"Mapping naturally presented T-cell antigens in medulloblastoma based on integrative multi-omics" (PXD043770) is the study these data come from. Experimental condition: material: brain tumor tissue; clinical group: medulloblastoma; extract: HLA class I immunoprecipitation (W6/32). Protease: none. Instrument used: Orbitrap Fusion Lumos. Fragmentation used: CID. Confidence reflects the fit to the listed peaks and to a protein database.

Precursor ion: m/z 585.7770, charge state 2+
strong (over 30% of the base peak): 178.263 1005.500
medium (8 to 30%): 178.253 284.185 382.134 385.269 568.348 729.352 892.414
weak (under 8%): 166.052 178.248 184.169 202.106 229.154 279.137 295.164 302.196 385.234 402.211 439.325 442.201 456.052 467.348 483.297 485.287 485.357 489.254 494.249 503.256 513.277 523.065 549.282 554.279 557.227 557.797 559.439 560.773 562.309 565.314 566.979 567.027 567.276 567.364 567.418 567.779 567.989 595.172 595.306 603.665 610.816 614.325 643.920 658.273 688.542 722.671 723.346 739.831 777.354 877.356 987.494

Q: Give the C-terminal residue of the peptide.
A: M, that is, methionine.

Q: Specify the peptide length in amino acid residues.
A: It contains 10 residues.

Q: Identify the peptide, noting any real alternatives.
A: AGRDLTDYLM(ox)
Reliability: 99%
Runners-up: none close

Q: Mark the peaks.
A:
  166.052 y1
  279.137 y2
  442.201 y3
  557.227 y4
  658.273 y5
  513.277 b5
  614.325 b6
  729.352 b7
  892.414 b8
  1005.500 b9
  503.256 b9++
  987.494 b9-H2O
  494.249 b9-H2O++